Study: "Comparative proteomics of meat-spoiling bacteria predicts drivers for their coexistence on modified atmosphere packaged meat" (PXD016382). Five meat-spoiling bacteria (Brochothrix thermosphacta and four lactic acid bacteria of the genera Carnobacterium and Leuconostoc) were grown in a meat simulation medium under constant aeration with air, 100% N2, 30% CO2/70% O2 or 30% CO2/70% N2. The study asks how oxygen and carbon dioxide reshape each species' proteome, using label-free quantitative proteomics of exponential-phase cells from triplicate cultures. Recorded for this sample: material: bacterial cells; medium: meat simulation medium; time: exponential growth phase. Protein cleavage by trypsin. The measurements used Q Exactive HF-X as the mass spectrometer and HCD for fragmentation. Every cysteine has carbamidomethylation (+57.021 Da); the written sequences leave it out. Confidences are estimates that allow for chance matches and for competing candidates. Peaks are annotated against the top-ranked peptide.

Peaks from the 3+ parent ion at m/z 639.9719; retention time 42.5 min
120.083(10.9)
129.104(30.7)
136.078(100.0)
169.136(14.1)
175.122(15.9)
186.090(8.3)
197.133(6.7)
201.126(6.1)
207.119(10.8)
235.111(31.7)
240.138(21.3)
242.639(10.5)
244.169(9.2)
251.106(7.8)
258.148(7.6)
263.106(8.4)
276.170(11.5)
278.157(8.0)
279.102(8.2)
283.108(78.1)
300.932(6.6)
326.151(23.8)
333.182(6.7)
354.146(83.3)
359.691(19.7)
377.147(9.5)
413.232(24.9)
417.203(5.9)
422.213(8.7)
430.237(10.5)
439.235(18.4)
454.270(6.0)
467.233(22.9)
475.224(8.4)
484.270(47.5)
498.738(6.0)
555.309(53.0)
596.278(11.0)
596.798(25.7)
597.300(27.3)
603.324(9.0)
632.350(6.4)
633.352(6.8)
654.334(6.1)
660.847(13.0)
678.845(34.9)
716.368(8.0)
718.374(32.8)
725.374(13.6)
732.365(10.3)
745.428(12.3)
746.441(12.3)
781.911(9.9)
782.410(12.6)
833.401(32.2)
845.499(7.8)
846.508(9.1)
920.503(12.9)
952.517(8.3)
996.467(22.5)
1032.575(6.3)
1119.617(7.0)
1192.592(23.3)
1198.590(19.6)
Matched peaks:
175.12	y1 +R
654.33	y5
782.41	y6 +Q
952.52	y8 +GL
678.85	y12++
263.11	b2 +DF
377.15	b3 +N
439.24	y7-H2O++
235.11	a2
120.08	immonium F
136.08	immonium Y
Best hit: DFNANPGSYGLQNVHER, probability 0.90
PTMs: none
Calculated mass: 1916.8765 Da
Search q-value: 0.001
Measured neutral mass: 1916.894 Da